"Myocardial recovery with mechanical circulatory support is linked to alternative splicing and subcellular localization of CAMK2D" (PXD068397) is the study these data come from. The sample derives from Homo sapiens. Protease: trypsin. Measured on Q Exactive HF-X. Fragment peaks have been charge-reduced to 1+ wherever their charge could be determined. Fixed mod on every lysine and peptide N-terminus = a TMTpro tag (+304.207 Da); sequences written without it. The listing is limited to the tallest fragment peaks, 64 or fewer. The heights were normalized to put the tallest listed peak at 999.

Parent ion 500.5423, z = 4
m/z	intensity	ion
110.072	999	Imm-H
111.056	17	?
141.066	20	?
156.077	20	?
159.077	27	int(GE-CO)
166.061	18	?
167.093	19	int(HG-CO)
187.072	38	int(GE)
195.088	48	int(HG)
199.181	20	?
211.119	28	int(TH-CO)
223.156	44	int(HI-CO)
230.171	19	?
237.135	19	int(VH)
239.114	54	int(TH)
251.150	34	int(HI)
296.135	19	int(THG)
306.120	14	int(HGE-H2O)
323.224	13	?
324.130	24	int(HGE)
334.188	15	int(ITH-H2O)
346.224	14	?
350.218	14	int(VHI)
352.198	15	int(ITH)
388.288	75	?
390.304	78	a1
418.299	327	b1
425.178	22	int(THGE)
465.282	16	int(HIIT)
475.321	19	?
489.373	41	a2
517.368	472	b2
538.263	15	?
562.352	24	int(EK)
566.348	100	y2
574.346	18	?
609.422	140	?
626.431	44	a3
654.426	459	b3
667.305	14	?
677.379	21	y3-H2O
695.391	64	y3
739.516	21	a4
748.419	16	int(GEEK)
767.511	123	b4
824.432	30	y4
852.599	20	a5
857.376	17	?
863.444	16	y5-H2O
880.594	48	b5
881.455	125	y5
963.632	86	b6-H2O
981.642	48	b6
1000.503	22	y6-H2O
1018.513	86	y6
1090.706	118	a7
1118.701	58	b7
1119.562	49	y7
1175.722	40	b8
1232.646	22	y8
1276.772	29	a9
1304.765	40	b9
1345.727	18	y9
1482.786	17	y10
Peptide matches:
1) LVHIITHGEEKD	99%
PTMs: only the fixed ones | Molecular formula: C77[13C]14H149N19[15N]4O26 | Monoisotopic mass: 1998.1395 Da | Error: +0.3 ppm | Cleavages seen: 10 of 11 | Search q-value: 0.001 | Protein's organism: Homo sapiens | Neutral mass: 1998.140 Da | Cleavage: one end was not made by the enzyme